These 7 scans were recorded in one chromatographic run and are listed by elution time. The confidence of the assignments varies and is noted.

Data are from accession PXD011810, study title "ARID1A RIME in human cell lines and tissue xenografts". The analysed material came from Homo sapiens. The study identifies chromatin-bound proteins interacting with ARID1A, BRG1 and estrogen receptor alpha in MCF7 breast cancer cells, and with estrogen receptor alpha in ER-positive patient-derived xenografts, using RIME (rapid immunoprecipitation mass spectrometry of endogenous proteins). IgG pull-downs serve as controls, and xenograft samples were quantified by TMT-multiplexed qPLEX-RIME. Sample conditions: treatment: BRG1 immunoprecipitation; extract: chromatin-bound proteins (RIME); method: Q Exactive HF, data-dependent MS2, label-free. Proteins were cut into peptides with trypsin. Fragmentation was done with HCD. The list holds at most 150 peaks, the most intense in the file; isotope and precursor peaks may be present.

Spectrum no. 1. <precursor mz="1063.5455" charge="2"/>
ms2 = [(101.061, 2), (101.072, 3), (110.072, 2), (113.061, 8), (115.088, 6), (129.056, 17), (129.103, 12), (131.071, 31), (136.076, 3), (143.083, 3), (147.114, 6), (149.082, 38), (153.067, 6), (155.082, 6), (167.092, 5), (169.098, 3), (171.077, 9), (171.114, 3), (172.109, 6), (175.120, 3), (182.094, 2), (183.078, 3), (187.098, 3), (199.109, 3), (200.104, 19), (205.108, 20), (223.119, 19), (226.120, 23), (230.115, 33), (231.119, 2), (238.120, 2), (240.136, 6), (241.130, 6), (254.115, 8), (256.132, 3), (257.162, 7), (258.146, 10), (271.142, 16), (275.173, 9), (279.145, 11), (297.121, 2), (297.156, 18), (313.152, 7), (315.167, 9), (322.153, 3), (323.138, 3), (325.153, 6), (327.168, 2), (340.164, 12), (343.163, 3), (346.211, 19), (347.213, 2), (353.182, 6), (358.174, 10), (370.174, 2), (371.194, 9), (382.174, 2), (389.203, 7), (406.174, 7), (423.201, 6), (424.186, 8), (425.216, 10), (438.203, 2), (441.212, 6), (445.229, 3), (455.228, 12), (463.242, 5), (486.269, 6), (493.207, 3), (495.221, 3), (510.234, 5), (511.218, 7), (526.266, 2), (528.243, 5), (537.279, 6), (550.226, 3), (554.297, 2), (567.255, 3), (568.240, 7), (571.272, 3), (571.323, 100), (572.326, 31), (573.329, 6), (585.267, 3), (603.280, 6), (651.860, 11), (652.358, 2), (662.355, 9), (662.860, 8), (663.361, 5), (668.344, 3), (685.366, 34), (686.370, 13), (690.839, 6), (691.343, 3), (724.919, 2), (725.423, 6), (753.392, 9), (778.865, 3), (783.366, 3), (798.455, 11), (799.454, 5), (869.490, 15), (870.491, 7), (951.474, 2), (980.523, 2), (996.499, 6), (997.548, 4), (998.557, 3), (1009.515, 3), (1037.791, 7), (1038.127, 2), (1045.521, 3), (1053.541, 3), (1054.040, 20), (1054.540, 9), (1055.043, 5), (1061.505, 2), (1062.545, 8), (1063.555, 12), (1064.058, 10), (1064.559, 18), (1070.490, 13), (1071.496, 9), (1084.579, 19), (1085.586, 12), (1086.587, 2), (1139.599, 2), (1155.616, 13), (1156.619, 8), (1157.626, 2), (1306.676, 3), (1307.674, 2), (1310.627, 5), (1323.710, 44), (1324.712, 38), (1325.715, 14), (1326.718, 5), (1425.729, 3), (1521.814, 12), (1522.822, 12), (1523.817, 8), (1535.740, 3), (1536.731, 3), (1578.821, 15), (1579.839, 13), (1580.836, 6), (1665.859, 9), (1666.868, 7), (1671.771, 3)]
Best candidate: no confident match
Several fragments fit a peptide of similar m/z: QAASTSGPTPAASQALNPQAQK, 2+, precursor 1062.54. Ions: y1+ 147.114, b2+ 200.104, b3+ 271.142, y2+ 275.173, y3+ 346.211, b4+ 358.174, y5+ 571.323, y6+ 685.366, y8+ 869.490, y9+ 997.548, y10+ 1084.579, y11+ 1155.616, y13+ 1323.710, y16+ 1578.821, y17+ 1665.859

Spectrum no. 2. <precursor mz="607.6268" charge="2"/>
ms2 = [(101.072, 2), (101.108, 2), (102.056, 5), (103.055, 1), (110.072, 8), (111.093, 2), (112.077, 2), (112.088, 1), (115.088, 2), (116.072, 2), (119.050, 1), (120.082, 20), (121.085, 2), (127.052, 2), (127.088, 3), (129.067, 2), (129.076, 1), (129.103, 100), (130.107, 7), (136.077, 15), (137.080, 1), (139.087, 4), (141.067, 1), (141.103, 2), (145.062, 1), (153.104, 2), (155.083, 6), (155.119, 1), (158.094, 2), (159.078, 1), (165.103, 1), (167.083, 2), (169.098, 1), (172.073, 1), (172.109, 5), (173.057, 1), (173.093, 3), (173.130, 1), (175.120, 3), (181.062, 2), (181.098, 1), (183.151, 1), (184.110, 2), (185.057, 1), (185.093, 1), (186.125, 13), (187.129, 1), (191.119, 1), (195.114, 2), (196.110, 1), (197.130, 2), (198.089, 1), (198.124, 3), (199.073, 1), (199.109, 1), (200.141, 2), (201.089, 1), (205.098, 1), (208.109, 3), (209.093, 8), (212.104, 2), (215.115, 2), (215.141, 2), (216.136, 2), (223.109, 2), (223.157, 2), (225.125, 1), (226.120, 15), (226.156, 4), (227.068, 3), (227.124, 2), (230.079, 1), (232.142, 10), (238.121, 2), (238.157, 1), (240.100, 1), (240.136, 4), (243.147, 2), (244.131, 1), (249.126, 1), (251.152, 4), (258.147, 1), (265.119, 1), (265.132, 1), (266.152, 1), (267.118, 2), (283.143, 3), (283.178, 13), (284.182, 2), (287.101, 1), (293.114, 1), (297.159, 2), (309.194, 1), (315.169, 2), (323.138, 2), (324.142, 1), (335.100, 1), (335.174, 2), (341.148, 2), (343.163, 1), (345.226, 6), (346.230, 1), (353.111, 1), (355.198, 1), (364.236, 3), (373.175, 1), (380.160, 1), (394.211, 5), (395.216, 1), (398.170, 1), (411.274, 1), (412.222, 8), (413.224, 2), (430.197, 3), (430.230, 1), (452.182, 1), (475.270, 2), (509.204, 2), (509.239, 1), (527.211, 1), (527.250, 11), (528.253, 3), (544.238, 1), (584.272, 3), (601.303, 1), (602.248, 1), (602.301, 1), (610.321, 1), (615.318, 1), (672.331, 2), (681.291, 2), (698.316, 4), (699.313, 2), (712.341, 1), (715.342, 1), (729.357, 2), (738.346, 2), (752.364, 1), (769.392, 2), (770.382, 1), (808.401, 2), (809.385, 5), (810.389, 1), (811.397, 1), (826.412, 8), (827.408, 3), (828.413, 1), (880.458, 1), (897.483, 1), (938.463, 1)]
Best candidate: not identified

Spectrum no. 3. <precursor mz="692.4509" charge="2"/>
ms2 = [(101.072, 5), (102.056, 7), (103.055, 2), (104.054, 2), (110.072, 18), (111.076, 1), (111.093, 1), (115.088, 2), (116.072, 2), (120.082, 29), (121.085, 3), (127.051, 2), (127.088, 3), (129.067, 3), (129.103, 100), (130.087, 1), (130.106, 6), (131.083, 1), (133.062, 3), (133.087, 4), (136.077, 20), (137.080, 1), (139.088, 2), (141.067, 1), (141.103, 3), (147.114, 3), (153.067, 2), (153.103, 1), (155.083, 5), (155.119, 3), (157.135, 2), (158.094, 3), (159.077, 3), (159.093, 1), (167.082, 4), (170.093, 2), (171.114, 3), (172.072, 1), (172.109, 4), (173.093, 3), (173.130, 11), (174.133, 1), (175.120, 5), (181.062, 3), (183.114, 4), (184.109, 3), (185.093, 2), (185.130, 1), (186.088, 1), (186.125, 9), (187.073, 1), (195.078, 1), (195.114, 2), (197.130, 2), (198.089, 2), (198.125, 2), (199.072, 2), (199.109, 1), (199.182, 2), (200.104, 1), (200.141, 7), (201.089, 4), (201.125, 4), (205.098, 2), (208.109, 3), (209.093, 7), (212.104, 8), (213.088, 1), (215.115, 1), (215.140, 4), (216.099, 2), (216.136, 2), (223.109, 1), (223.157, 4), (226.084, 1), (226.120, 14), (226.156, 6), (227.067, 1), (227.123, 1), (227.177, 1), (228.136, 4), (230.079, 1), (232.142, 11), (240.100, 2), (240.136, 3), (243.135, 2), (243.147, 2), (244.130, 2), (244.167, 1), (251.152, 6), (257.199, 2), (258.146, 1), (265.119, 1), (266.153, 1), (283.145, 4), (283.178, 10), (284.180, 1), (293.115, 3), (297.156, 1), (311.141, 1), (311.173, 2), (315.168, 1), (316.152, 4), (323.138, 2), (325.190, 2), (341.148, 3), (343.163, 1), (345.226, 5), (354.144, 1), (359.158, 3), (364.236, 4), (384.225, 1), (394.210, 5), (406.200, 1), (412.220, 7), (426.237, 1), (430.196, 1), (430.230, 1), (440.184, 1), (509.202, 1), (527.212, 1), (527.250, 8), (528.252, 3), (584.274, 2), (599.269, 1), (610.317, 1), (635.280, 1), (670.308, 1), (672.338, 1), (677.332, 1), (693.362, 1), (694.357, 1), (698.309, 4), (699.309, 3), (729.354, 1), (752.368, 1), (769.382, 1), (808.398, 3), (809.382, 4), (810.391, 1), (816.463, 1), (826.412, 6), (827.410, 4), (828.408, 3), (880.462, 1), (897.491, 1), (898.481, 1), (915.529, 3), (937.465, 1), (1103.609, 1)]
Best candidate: unassigned

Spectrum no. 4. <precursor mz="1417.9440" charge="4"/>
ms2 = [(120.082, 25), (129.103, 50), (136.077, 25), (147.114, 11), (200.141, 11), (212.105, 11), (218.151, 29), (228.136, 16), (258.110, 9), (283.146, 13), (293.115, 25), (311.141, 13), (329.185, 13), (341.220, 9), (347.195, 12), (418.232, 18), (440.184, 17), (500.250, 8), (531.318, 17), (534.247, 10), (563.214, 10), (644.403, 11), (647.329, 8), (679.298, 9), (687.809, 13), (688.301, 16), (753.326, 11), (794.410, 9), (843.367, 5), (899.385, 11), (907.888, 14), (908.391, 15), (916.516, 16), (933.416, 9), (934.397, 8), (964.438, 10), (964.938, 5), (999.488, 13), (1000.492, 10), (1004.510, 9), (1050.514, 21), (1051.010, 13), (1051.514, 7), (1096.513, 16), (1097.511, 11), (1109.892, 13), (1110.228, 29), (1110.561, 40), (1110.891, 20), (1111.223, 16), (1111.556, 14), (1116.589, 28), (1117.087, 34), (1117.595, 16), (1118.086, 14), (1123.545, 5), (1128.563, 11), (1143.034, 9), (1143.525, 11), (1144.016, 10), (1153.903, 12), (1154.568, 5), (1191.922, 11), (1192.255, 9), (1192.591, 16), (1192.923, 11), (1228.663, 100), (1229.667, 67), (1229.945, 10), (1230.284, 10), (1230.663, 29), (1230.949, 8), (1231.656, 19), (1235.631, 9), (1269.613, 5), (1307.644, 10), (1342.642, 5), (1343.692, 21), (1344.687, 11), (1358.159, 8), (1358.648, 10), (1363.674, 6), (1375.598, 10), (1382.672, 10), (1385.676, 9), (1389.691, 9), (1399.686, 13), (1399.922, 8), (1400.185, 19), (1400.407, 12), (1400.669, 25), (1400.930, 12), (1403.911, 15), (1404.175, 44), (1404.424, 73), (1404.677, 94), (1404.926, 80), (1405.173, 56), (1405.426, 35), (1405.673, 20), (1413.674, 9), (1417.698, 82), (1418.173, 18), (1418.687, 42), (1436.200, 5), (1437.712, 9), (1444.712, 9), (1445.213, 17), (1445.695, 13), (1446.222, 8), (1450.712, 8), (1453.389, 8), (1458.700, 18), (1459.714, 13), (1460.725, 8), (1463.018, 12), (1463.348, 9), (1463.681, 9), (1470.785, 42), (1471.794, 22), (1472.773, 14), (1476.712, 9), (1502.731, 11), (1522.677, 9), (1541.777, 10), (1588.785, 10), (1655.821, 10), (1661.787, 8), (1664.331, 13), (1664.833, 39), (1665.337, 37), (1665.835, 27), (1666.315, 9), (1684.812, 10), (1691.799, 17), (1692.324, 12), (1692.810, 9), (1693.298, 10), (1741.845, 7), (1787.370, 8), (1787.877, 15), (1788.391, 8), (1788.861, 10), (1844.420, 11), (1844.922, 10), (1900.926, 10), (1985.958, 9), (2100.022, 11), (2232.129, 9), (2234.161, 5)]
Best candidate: no confident match

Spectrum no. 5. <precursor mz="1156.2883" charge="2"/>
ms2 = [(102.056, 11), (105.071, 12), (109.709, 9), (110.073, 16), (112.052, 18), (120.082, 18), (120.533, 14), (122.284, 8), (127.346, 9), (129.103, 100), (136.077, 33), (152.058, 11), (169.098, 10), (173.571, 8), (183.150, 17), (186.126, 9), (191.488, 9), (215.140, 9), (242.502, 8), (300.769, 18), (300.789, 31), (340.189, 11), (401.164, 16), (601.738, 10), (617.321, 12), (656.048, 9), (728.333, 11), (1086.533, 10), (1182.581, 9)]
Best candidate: unidentified

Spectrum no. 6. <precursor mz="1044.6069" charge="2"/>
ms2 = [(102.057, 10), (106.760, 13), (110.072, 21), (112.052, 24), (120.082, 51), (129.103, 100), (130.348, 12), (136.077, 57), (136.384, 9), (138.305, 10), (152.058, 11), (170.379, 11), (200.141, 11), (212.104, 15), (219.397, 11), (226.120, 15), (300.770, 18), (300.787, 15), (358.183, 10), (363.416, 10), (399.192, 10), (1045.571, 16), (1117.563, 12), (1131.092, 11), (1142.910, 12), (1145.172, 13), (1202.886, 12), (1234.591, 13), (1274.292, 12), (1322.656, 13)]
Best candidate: unidentified

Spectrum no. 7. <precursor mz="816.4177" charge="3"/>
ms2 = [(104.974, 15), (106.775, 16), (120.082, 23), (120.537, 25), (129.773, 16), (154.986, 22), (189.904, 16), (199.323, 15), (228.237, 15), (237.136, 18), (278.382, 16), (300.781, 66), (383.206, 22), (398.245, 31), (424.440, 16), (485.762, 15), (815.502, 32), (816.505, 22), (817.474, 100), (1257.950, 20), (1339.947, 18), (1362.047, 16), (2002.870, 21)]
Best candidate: not identified